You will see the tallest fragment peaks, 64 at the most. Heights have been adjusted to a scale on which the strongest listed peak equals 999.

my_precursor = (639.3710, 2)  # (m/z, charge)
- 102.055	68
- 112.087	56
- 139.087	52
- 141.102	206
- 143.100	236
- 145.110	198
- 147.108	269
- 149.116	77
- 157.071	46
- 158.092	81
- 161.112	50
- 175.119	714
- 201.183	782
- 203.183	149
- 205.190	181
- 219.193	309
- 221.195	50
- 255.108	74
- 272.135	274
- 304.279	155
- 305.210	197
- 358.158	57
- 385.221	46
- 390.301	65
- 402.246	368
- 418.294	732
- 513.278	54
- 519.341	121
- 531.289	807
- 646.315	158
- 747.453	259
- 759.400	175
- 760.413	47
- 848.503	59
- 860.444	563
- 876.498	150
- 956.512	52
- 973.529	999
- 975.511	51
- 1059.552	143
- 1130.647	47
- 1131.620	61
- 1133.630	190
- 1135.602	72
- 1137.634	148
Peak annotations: imm. E = 102.055, imm. R-NH3 = 112.087, y1-NH3 = 158.092, y1 = 175.119, tag ion = 305.210, a1 = 390.301, b1 = 418.294, y4-H2O = 513.278, b2 = 519.341, y4 = 531.289, y5 = 646.315, b4 = 747.453, y6 = 759.400, y7 = 860.444
Likeliest peptide: (itraq8)-LTLDINER 0.90
Modified residues: an iTRAQ 8-plex tag on the N-terminus | Elemental formula: C48[13C]7H96N15[15N]O18 | Precursor error: -1.5 ppm | Intensity explained: 42% | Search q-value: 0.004 | From protein: UPF2 regulator of nonsense mediated mRNA decay (A0A3Q1HP10) | Measured neutral mass: 1276.727 Da

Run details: Species: Acanthochromis polyacanthus. Recorded for this sample: material: whole brain; time: juvenile, 5 weeks old; extract: protein, tryptic peptides, SCX fractionated; mixed channels: control and elevated CO2 (short-term, long-term, inter-generational) for sensitive and tolerant parental phenotypes. The protease used was trypsin. Measured on Q Exactive HF.